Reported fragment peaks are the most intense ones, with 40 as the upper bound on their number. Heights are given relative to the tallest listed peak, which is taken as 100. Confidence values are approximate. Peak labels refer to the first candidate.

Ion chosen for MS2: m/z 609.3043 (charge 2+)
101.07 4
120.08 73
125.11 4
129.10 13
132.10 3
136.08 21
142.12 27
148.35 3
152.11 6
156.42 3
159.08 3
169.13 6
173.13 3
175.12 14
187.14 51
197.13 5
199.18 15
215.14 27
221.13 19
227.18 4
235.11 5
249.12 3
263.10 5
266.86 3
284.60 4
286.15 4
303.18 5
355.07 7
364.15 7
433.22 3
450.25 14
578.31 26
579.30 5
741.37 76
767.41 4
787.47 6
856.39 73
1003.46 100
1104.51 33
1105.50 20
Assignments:
* 175.12 = y1 +R
* 303.18 = y2 +Q
* 450.25 = y3 +F
* 578.31 = y4 +Q
* 741.37 = y5 +Y
* 856.39 = y6 +D
* 1003.46 = y7 +F
* 1104.51 = y8 +T
* 215.14 = b2 +LT
* 286.15 = y2-NH3
* 433.22 = y3-NH3
* 197.13 = b2-H2O
* 187.14 = a2
* 235.11 = int(FD-CO)
* 263.10 = int(FD)
* 364.15 = int(TFD)
* 101.07 = imm Q
* 120.08 = imm F
* 136.08 = imm Y
Best candidate: LTFDYQFQR
Chance of being right: 0.99
Precursor mass error: +5.2 ppm | Matched intensity: 77% | Bonds covered: 8 of 8 | Neutral mass: 1216.594 Da | Residues the ladder does not order: none

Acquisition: Sample from Homo sapiens. Recorded for this sample: strain: SUP-B15; material: cells; extract: HLA class I bound peptides (immunoprecipitation); method: Q Exactive. Fragmentation | HCD.